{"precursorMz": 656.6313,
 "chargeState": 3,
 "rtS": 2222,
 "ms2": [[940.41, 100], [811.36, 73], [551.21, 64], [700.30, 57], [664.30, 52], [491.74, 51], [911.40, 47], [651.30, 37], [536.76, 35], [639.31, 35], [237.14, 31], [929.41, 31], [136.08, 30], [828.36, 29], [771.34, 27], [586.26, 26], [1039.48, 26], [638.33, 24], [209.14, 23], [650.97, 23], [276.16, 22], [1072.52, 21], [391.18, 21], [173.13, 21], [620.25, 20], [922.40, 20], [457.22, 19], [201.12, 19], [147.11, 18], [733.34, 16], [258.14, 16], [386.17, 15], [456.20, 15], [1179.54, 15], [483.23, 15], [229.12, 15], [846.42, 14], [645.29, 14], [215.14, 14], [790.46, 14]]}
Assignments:
147.11  y1
276.16  y2
391.18  y3
551.21  y4
664.30  y5
811.36  y6
940.41  y7
1039.48  y8
237.14  b2
457.22  b4
586.26  b5
700.30  b6
771.34  b7
386.17  b7^2+
828.36  b8
929.41  b9
258.14  y2-H2O
922.40  y7-H2O
1179.54  y10-H2O
456.20  b9-H2O^2+
209.14  a2
173.13  int(TV-CO)
201.12  int(TV)
229.12  int(VE)
136.08  immonium Y
Best match: HVGYENAGTVEFLC[Carbamidomethyl]DEK [confident, 99%]
Modifications: carbamidomethylation on C14
Calculated monoisotopic mass: 1966.8731 Da
Backbone bonds with an ion: 14 of 16
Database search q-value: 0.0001
Species: Psylliodes chrysocephalus
Measured neutral mass: 1966.872 Da

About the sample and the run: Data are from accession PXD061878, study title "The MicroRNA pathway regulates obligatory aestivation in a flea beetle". Source species: Psylliodes chrysocephalus. Sample conditions: material: whole body, adult females (pool of 4). The peptides result from digestion with trypsin. For these measurements the instrument was Q Exactive and fragmentation was done by HCD.